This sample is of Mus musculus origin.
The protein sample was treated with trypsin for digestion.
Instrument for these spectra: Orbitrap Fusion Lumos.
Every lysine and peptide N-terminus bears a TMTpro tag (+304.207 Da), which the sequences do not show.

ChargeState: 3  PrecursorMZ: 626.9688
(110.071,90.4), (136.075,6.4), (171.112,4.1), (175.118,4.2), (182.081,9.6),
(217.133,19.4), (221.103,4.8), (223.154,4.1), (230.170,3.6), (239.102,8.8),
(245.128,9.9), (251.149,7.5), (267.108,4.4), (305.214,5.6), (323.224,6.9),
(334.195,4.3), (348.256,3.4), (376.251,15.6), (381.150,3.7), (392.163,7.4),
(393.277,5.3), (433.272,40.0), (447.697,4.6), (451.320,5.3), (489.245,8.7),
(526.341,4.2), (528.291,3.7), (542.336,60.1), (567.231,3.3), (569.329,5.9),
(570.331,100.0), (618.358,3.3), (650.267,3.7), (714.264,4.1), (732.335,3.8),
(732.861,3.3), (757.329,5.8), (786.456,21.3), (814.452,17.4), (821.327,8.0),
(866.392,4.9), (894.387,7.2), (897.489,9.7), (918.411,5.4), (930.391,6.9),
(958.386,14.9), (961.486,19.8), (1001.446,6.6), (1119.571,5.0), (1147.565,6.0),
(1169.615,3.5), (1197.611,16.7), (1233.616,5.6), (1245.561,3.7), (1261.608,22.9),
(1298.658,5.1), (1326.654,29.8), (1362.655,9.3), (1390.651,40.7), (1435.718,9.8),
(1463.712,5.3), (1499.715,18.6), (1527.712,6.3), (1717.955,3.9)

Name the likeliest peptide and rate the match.
AGHPFM[+15.9949]WNEHLGY
Match confidence: 99%

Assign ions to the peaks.
570.331 = b3, 110.071 = H immonium, 542.336 = a3, 1390.651 = b9, 433.272 = b2, 1326.654 = b9-CH4SO, 1261.608 = b8, 786.456 = a5, 961.486 = b6, 1499.715 = a10, 814.452 = b5, 1197.611 = b8-CH4SO, 376.251 = b1, 245.128 = y4++, 897.489 = b6-CH4SO, 182.081 = y1, 1362.655 = a9, 239.102 = y2, 489.245 = y4, 821.327 = internal PFM[+15.9949]WNE, 251.149 = internal HL, 392.163 = internal PFM[+15.9949], 1001.446 = y8-CH4SO, 136.075 = Y immonium, 1527.712 = b10, 1147.565 = b7, 1233.616 = a8, 305.214 = intact tag, 918.411 = y7, 1463.712 = b10-CH4SO, 1119.571 = a7, 267.108 = internal EH, 334.195 = b4++, 171.112 = internal LG, 223.154 = internal HL-CO, 732.335 = y6, 1245.561 = y10-CH4SO, 381.150 = internal NEH, 348.256 = a1, 567.231 = internal WNEH